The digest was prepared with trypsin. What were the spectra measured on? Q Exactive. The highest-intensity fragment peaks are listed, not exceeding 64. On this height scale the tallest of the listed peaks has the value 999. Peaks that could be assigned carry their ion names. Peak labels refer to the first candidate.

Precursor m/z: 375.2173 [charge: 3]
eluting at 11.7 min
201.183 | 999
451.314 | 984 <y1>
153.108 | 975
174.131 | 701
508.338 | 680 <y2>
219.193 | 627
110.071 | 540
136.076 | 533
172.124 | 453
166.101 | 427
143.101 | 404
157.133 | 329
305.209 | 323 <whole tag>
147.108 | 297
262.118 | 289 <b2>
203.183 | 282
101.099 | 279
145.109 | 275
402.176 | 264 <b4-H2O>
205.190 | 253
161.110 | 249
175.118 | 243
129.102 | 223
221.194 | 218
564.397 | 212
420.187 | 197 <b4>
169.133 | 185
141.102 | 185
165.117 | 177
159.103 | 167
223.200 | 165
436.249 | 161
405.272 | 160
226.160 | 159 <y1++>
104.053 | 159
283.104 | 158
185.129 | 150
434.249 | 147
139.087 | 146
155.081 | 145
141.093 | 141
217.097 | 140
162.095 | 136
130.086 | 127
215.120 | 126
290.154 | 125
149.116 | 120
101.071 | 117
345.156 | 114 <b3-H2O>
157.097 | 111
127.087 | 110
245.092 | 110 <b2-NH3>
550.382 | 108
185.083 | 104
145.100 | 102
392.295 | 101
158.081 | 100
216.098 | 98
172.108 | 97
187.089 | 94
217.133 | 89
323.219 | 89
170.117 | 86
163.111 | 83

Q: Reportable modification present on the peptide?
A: Yes. To report: an iTRAQ 8-plex tag on K8.

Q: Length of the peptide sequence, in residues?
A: Peptide length = 8 residues.

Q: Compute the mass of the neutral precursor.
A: It is 1122.630 Da, since (m/z − 1.00728) × 3 gives that value.

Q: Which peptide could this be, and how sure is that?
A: FNTGPVGK[+304.2054] 0.95

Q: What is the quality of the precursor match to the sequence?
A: From the calculated m/z, 375.2186, an error of -3.5 ppm follows.

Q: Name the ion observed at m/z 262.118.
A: Ion: b2. m/z: 262.118. Corresponds to the first 2 residues (FN), charge 1+.